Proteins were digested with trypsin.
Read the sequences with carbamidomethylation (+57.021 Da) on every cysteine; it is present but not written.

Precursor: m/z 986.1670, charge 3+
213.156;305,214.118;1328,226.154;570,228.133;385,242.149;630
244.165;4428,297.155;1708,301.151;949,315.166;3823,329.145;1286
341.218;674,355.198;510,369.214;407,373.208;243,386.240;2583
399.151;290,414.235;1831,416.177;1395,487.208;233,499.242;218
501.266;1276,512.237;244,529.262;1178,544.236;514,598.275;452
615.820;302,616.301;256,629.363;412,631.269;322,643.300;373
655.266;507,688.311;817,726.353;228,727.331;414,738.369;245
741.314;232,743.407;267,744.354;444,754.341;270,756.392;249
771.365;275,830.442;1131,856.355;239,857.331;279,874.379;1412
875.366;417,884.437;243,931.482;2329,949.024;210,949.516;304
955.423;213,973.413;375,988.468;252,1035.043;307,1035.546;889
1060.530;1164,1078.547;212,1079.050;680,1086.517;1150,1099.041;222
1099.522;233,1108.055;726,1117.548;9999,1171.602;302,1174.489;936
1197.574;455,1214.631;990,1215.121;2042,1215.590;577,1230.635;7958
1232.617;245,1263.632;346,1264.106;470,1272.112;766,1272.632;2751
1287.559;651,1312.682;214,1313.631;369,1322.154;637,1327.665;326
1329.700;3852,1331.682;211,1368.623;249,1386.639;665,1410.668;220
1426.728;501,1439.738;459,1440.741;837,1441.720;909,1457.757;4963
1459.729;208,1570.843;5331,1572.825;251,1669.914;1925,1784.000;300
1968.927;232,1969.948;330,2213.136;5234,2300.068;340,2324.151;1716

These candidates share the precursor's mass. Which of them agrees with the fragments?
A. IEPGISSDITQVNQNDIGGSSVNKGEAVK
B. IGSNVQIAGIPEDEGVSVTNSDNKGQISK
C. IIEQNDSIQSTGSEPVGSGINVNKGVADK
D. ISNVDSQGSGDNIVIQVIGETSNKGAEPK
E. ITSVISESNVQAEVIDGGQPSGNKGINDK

Chosen: D (ISNVDSQGSGDNIVIQVIGETSNKGAEPK). Matched b and y ions stand at 1 for A, 0 for B, 2 for C, 26 for D and 5 for E.

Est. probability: 0.99
Marked peaks: 214.118 (internal-NV), 226.154 (y2-H2O), 228.133 (internal-NI), 242.149 (internal-IQ), 244.165 (y2), 297.155 (b3-H2O), 301.151 (internal-SNV), 315.166 (b3), 329.145 (internal-NVD), 341.218 (internal-VIQ), 355.198 (y3-H2O), 373.208 (y3), 386.240 (a4), 414.235 (b4), 416.177 (internal-SNVD), 501.266 (y5), 512.237 (b5-NH3), 529.262 (b5), 615.820 (y12 2+), 616.301 (b6), 629.363 (y6), 727.331 (b7-NH3), 743.407 (y7), 744.354 (b7), 830.442 (y8), 931.482 (y9), 949.024 (y18 2+), 1035.043 (y20 2+), 1060.530 (y10), 1117.548 (y11), 1174.489 (b12), 1214.631 (y24 2+), 1230.635 (y12), 1263.632 (y25-NH3 2+), 1312.682 (y13-NH3), 1329.700 (y13), 1368.623 (b14-H2O), 1386.639 (b14), 1439.738 (y14-H2O), 1440.741 (y14-NH3), 1457.757 (y14), 1570.843 (y15), 1669.914 (y16), 2213.136 (y22), 2324.151 (y23-NH3)